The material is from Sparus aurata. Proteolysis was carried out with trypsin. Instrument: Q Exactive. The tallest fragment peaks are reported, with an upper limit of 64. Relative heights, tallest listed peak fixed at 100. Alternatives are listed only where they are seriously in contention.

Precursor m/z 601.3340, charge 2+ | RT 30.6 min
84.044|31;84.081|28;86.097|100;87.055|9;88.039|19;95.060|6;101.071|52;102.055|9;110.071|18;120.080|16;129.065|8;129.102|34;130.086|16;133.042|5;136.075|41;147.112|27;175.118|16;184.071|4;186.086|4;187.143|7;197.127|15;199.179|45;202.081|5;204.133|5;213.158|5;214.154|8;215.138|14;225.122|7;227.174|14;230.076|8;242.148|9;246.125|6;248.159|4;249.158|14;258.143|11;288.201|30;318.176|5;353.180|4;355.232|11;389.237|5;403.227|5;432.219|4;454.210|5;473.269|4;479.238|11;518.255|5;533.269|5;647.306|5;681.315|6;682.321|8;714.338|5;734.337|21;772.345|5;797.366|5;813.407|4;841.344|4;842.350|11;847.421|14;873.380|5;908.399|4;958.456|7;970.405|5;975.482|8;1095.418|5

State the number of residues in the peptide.
It has 11 residues.

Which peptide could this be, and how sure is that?
* LIQISNTNNGK - highly likely

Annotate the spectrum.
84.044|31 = imm. Q-NH3;84.081|28 = imm. K-NH3;86.097|100 = imm. L/I;87.055|9 = imm. N;88.039|19 = unassigned;95.060|6 = unassigned;101.071|52 = imm. Q;102.055|9 = unassigned;110.071|18 = unassigned;120.080|16 = unassigned;129.065|8 = unassigned;129.102|34 = y1-H2O;130.086|16 = y1-NH3;133.042|5 = unassigned;136.075|41 = unassigned;147.112|27 = y1;175.118|16 = unassigned;184.071|4 = unassigned;186.086|4 = unassigned;187.143|7 = unassigned;197.127|15 = unassigned;199.179|45 = a2;202.081|5 = unassigned;204.133|5 = y2;213.158|5 = unassigned;214.154|8 = unassigned;215.138|14 = unassigned;225.122|7 = unassigned;227.174|14 = b2;230.076|8 = unassigned;242.148|9 = unassigned;246.125|6 = unassigned;248.159|4 = unassigned;249.158|14 = unassigned;258.143|11 = unassigned;288.201|30 = unassigned;318.176|5 = y3;353.180|4 = unassigned;355.232|11 = b3;389.237|5 = unassigned;403.227|5 = unassigned;432.219|4 = y4;454.210|5 = unassigned;473.269|4 = unassigned;479.238|11 = y9-H2O++;518.255|5 = unassigned;533.269|5 = y5;647.306|5 = y6;681.315|6 = unassigned;682.321|8 = unassigned;714.338|5 = unassigned;734.337|21 = y7;772.345|5 = unassigned;797.366|5 = unassigned;813.407|4 = unassigned;841.344|4 = unassigned;842.350|11 = unassigned;847.421|14 = y8;873.380|5 = unassigned;908.399|4 = unassigned;958.456|7 = y9-NH3;970.405|5 = unassigned;975.482|8 = y9;1095.418|5 = unassigned
Another precursor seems to contribute: NDQC(cam)YDDIR, charge 2, m/z 599.74; its peaks: 175.118 y1; 230.076 b2; 288.201 y2; 403.227 y3; 518.255 y4; 681.315 y5; 841.344 y6